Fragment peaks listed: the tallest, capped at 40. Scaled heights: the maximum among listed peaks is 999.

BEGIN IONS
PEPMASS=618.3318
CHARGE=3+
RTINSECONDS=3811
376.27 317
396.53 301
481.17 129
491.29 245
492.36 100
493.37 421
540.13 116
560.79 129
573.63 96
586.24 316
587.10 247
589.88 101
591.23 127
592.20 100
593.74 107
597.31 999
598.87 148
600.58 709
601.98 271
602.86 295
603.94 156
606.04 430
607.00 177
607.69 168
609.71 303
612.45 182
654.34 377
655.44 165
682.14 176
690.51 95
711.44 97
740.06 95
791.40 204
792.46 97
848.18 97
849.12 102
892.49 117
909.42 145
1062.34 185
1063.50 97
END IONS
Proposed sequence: (tmt)-DFDTALK(ac)HYDK(tmt)
Est. probability: 99%
Mass error: -2.0 ppm; Share of listed intensity explained: 42%; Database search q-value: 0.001; From protein: Stress-induced-phosphoprotein 1 (STIP1, P31948); Position in protein: 240-250; Observed mass: 1851.974 Da; Stretches of unproven order: D1-T4, A5-L6
Labelled peaks:
376.27  y1
491.29  y2
654.34  y3
791.40  y4
396.53  y4(2+)
481.17  y5(2+)
573.63  y7(2+)
892.49  b6
600.58  b8(2+)
682.14  b9(2+)
493.37  b10(3+)
612.45  precursor-H2O(3+)
492.36  y2 13C
655.44  y3 13C
792.46  y4 13C

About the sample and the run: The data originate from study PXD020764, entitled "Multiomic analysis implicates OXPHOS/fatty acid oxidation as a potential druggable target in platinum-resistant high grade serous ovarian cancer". The sample material stems from Homo sapiens. Sample details: material: cells; health: high grade serous ovarian cancer; extract: acetyl-lysine peptide enrichment (acetylome); multiplexed conditions: cell line pairs (platinum-sensitive and resistant), carboplatin 8 h, 24 h or vehicle, plus bridge channel. Protease used: trypsin. MS instrument: Orbitrap Fusion | fragmentation: CID. The fragment scans are low resolution (about ±0.5 m/z).